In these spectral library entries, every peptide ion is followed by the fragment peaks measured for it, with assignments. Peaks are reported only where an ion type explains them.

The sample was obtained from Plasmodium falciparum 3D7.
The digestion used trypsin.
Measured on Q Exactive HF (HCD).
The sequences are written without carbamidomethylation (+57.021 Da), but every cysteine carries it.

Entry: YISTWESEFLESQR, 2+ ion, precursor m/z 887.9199
136.08 | 90 [Y immonium]
159.09 | 27 [W immonium]
175.12 | 19 [y1]
249.16 | 100 [a2]
260.14 | 5 [internal-TW-CO]
277.16 | 32 [b2]
288.13 | 7 [internal-TW]
316.13 | 8 [internal-WE]
390.21 | 40 [y3]
502.23 | 5 [y4-NH3]
519.25 | 15 [y4]
632.33 | 16 [y5]
779.41 | 29 [y6]
908.44 | 13 [y7]
995.48 | 66 [y8]
1106.50 | 12 [y9-H2O]
1124.52 | 57 [y9]
1310.60 | 41 [y10]
1411.64 | 13 [y11]
1498.68 | 65 [y12]
Reliability: almost certain, 99%

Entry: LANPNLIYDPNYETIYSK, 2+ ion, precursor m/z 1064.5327
147.11 | 9 [y1]
157.13 | 9 [a2]
185.13 | 13 [b2]
234.15 | 17 [y2]
299.17 | 16 [b3]
325.19 | 76 [internal-PNL]
326.15 | 6 [internal-NPN]
375.17 | 11 [internal-PNY]
396.23 | 6 [b4]
397.21 | 25 [y3]
438.27 | 19 [internal-PNLI]
439.23 | 11 [internal-NPNL]
490.20 | 5 [internal-YDPN]
492.28 | 5 [y4-H2O]
493.24 | 21 [b5-NH3]
504.21 | 20 [internal-PNYE]
510.27 | 16 [b5]
605.26 | 15 [internal-PNYET]
606.33 | 17 [b6-NH3]
611.34 | 25 [y5]
623.35 | 17 [b6]
716.37 | 8 [internal-PNLIYD]
718.34 | 11 [internal-PNYETI]
719.42 | 5 [b7-NH3]
740.39 | 11 [y6]
1097.52 | 6 [y9-NH3]
1114.54 | 100 [y9]
1229.57 | 29 [y10]
1392.63 | 52 [y11]
1505.72 | 22 [y12]
1829.90 | 6 [y15]
Reliability: almost certain, 99%

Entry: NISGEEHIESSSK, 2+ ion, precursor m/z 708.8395
102.06 | 4 [E immonium]
110.07 | 16 [H immonium]
129.10 | 34 [y1-H2O]
130.09 | 13 [y1-NH3]
147.11 | 22 [y1]
200.14 | 100 [a2]
211.11 | 4 [b2-NH3]
216.13 | 4 [y2-H2O]
228.13 | 23 [b2]
234.14 | 7 [y2]
315.17 | 5 [b3]
408.21 | 11 [y4]
537.25 | 11 [y5]
551.75 | 4 [y10(2+)]
595.27 | 17 [y11(2+)]
613.24 | 5 [b6-NH3]
650.35 | 12 [y6]
700.33 | 7 [precursor-NH3(2+)]
787.40 | 15 [y7]
916.43 | 7 [y8]
1045.48 | 4 [y9]
1102.50 | 12 [y10]
1171.51 | 5 [y11-H2O]
1189.54 | 43 [y11]
Reliability: highly likely, 90%